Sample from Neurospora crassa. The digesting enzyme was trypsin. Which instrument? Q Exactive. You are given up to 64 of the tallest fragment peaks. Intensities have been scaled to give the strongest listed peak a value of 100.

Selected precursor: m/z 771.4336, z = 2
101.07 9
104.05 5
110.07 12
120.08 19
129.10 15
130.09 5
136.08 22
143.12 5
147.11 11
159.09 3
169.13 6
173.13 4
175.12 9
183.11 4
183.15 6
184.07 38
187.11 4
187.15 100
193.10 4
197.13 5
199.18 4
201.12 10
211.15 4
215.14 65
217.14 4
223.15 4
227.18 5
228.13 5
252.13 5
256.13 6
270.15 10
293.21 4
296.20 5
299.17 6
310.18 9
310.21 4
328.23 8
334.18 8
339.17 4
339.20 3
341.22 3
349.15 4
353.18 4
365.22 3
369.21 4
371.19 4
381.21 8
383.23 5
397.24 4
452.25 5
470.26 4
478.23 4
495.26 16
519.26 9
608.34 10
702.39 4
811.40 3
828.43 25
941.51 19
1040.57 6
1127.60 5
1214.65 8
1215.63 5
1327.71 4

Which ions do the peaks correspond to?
[(147.11, "y1 +K"), (310.18, "y2 +Y"), (381.21, "y3 +A"), (495.26, "y4 +N"), (608.34, "y5 +L"), (828.43, "y7 +GY"), (941.51, "y8 +L"), (1040.57, "y9 +V"), (1127.60, "y10 +S"), (1214.65, "y11 +S"), (1327.71, "y12 +L"), (215.14, "b2 +TL"), (328.23, "b3 +L"), (129.10, "y1-H2O"), (130.09, "y1-NH3"), (478.23, "y4-NH3"), (811.40, "y7-NH3"), (197.13, "b2-H2O"), (310.21, "b3-H2O"), (397.24, "b4-H2O"), (187.15, "a2"), (173.13, "int(LS-CO)"), (183.11, "int(LS-H2O)"), (187.11, "int(SV)"), (199.18, "int(LL-CO)"), (201.12, "int(LS)"), (227.18, "int(LL)"), (228.13, "int(LN)"), (299.17, "int(LNA)"), (334.18, "int(LGY)"), (349.15, "int(NAY)"), (136.08, "Imm-Y")]

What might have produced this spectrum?
- TLLSSVLGYLNAYK (high)

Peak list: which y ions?
y1, y2, y3, y4, y5, y7, y8, y9, y10, y11 and y12.

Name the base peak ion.
m/z 187.15 = a2; the first 2 residues (TL), charge 1+, minus CO.

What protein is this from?
Tetracycline transporter (NCU09098, Q7SFQ2), residues 58 to 71.

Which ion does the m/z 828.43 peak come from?
m/z 828.43 = y7; the last 7 residues (GYLNAYK), charge 1+.